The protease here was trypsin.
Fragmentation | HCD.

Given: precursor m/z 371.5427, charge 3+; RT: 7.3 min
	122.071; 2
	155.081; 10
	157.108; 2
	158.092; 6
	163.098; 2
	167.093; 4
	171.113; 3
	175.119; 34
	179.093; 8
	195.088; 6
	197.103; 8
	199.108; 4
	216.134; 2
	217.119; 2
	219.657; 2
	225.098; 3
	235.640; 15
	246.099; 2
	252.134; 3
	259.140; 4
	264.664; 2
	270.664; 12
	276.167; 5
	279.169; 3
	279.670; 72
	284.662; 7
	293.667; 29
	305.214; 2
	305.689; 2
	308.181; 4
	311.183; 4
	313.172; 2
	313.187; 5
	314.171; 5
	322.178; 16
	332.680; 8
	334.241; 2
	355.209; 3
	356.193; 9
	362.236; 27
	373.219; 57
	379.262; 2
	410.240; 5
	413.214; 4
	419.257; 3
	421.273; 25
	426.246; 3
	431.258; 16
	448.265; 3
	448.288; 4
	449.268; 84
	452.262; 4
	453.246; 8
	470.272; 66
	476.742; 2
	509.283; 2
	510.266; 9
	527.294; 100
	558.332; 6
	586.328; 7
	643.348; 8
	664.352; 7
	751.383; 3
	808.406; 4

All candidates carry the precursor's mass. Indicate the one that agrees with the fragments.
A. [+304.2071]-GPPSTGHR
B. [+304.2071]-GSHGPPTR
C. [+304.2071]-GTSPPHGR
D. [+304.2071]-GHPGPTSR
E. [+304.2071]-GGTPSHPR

B, that is, [+304.2071]-GSHGPPTR. Counting the matched b and y ions gives 3 for A, 15 for B, 3 for C, 5 for D and 4 for E.

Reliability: very high
Peak annotations: 527.294 y5 | 449.268 b2 | 470.272 y4 | 373.219 y3 | 175.119 y1 | 293.667 b3++ | 362.236 b1 | 421.273 a2 | 322.178 b4++ | 431.258 b2-H2O | 235.640 y4++ | 155.081 internal GP | 356.193 y3-NH3 | 510.266 y5-NH3 | 332.680 y6++ | 453.246 y4-NH3 | 197.103 internal SH-CO | 643.348 b4 | 284.662 b3-H2O++ | 586.328 b3 | 664.352 y6 | 195.088 internal HG | 558.332 a3 | 158.092 y1-NH3 | 276.167 y2 | 167.093 internal HG-CO | 452.262 y4-H2O | 199.108 internal PT | 259.140 y2-NH3 | 252.134 internal GPP | 225.098 internal SH | 171.113 internal PT-CO | 751.383 y7 | 355.209 y3-H2O | 509.283 y5-H2O | 157.108 y1-H2O | 313.172 b4-H2O++ | 334.241 a1 | 305.214 intact tag